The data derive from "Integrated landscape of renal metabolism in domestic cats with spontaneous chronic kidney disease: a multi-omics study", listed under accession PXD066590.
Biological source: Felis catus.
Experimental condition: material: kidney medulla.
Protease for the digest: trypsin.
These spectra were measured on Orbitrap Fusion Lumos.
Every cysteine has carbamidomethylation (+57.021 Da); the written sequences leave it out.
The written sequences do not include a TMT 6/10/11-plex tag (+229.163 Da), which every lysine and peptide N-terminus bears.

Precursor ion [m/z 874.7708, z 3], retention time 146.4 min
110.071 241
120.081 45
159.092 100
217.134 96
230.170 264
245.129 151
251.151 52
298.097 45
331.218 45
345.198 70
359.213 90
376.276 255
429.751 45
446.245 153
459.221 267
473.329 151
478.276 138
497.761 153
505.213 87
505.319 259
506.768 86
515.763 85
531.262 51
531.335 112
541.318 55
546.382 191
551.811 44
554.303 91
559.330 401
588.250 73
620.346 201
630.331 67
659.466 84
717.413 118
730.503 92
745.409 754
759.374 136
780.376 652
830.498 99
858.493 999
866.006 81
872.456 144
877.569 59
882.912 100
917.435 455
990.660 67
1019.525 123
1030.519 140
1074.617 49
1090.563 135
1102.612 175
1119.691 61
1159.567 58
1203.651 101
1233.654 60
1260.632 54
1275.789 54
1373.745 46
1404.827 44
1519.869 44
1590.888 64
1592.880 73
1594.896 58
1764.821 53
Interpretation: ESIWLPFMETELHCDEK
Est. probability: 99%
Close rivals: nothing close
PTMs: only the fixed ones | Monoisotopic mass: 2621.2911 Da | Explained intensity: 71% | Bonds covered: 14 of 16 | Residues the ladder does not order: P6-F7, E9-T10
Ions assigned: 110.071 -> imm H; 120.081 -> imm F; 159.092 -> imm W; 217.134 -> PF-CO internal; 230.170 -> tag ion; 245.129 -> PF internal; 251.151 -> LH internal; 298.097 -> HC internal; 331.218 -> a(1); 359.213 -> b(1); 376.276 -> y(1); 446.245 -> b(2); 459.221 -> y(5)^2; 505.213 -> PFME internal; 505.319 -> y(2); 515.763 -> y(6)^2; 531.335 -> a(3); 541.318 -> b(3)-H2O; 559.330 -> b(3); 620.346 -> y(3); 717.413 -> a(4); 745.409 -> b(4); 780.376 -> y(4); 830.498 -> a(5); 858.493 -> b(5); 882.912 -> y(12)^2; 917.435 -> y(5); 1030.519 -> y(6); 1074.617 -> a(7); 1102.612 -> b(7); 1159.567 -> y(7); 1233.654 -> b(8); 1764.821 -> y(12)